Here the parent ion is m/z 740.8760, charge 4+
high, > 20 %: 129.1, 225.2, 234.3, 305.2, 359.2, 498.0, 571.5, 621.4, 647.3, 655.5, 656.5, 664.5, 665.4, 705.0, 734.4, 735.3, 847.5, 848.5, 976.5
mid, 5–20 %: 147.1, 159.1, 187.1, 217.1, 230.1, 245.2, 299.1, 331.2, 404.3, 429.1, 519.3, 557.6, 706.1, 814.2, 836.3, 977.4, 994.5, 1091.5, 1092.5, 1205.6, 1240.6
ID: SHLKEIQSAFVSVLSENDELSQDVASK
Reliability: firm, 99%
Modified residues: none | Mass error: -0.9 ppm | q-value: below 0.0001 | Protein match: Proteasome adapter and scaffold protein ECM29 (ECPAS, Q5VYK3) | Measured neutral mass: 2959.475 Da
Fragment annotation: y1-H2O+ (129.1) | y1+ (147.1) | y2-NH3+ (217.1) | b2+ (225.2) | y2+ (234.3) | y3+ (305.2) | y4+ (404.3) | b9++ (498.0) | y5+ (519.3) | b10++ (571.5) | y6+ (647.3) | b12++ (664.5) | b13-H2O++ (705.0) | y7+ (734.4) | y7+ 13C (735.3) | b15++ (814.2) | y8+ (847.5) | y8+ 13C (848.5) | y9+ (976.5) | y9+ 13C (977.4) | b9+ (994.5) | y10+ (1091.5) | y10+ 13C (1092.5) | y11+ (1205.6) | b11+ (1240.6)

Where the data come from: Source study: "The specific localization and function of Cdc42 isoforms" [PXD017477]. Sample species: Homo sapiens. The sample: strain: HEK; material: cell lysate; extract: GFP-Trap immunoprecipitation, on-bead trypsin/LysC digest; time: 2 days after transfection. Digestion was done with trypsin. Which instrument and fragmentation? Orbitrap Fusion and HCD. Fragment masses are of low resolution, good to about 0.5 m/z.